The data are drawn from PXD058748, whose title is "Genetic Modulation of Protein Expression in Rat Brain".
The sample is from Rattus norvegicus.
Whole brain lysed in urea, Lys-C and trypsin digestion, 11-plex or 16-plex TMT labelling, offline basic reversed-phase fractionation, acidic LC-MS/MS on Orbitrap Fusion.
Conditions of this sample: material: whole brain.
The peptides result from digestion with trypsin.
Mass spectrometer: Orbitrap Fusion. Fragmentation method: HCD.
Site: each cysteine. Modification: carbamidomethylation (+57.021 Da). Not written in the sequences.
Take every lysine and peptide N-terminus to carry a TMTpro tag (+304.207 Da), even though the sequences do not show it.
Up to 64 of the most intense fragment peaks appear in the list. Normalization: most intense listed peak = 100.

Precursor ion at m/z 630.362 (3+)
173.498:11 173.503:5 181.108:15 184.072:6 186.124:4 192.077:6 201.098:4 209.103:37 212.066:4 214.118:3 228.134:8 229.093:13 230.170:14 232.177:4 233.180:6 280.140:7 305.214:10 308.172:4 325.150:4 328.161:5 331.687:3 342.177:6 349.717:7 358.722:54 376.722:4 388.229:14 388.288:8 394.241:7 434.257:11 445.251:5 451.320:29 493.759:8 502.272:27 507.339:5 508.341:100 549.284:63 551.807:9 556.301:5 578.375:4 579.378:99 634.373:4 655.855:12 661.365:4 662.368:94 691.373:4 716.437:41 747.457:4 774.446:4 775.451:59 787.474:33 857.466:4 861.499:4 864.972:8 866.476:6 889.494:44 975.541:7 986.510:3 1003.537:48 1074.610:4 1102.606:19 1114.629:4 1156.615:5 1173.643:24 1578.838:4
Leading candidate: EDLLNNVAHAGK
How sure: very strong, 99%
Alternative assignments: -
Modifications: only the fixed ones
From protein: 4-aminobutyrate aminotransferase, mitochondrial (Abat, P50554)
Residues: 402-413
Organism: Rattus norvegicus
Measured neutral mass: 1888.064 Da
Ion assignments:
  451.320 y1
  508.341 y2
  579.378 y3
  716.437 y4
  358.722 y4++
  787.474 y5
  394.241 y5++
  1114.629 y8
  434.257 b1
  549.284 b2
  662.368 b3
  775.451 b4
  889.494 b5
  1003.537 b6
  1102.606 b7
  1173.643 b8
  655.855 b9++
  691.373 b10++
  986.510 b6-NH3
  1156.615 b8-NH3
  634.373 a3
  747.457 a4
  861.499 a5
  975.541 a6
  1074.610 a7
  181.108 internal AH-CO
  186.124 internal NV-CO
  201.098 internal NN-CO
  209.103 internal AH
  214.118 internal NV
  228.134 internal LN
  229.093 internal NN
  280.140 internal AHA
  308.172 internal VAH
  328.161 internal NNV
  342.177 internal LNN
  305.214 cleaved tag